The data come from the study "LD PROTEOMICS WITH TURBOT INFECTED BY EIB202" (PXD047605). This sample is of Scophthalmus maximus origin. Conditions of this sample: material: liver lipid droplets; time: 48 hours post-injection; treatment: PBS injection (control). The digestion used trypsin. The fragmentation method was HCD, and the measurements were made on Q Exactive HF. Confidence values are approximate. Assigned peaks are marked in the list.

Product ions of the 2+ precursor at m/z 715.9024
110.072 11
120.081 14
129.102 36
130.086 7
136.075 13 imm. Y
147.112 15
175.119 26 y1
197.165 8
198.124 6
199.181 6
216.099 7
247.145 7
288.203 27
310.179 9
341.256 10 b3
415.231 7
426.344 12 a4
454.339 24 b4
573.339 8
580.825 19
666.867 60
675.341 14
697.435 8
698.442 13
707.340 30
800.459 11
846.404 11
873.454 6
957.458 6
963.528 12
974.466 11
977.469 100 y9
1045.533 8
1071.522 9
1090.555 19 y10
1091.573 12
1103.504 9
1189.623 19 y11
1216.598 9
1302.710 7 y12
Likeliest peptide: KLVIPAELGYGDR (90%)
Monoisotopic mass: 1429.7929 Da; Share of listed intensity explained: 36%; Backbone bonds with an ion: 5 of 12; Measured neutral mass: 1429.790 Da; Order not shown by the fragments: P5-D12